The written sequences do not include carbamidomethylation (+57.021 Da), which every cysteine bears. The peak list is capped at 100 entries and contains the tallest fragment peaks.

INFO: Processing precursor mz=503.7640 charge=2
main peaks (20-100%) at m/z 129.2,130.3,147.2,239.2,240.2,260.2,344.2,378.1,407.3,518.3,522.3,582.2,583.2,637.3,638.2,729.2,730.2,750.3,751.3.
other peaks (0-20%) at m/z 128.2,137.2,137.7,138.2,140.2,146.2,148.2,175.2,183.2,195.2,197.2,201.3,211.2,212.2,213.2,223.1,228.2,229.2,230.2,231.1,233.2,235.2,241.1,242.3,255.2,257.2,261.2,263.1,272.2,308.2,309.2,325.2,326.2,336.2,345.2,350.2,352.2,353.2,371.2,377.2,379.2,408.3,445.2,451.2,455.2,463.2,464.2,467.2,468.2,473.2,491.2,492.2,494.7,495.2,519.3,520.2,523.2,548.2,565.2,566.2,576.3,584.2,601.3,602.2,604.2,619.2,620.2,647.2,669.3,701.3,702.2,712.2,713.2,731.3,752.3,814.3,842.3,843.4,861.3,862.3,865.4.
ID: QQIDDFIK
Posterior probability: 99%
Alternative assignments: none found
Mods: none
Formula: C45H71N11O15
Precursor mass error: +0.3 ppm
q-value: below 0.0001
Protein match: Cytochrome b559 subunit alpha (psbE, Q10YT0)
Protein's organism: Trichodesmium erythraeum
Residues whose order the peaks leave open: none
Peak annotations: {"b5-H2O": 582.2, "y5": 637.3, "b6-H2O": 729.2, "y1": 147.2, "y6": 750.3, "b2-NH3": 240.2, "b5-H2O isotope": 583.2, "y4": 522.3, "y3": 407.3, "y2": 260.2, "b6-H2O isotope": 730.2, "b2-H2O": 239.2, "y5 isotope": 638.2, "y6 isotope": 751.3, "precursor-H2O++": 494.7, "b4-H2O": 467.2, "y4 isotope": 523.2, "b3-H2O": 352.2, "b7-H2O": 842.3, "y3 isotope": 408.3, "b2": 257.2}

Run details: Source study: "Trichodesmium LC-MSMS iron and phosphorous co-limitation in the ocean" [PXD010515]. Origin (species): Trichodesmium erythraeum IMS101. Conditions of this sample: strain: IMS101. Proteolytic enzyme: trypsin. The instrument was Orbitrap Fusion. Fragments were measured at unit resolution, so match them within 0.5 m/z.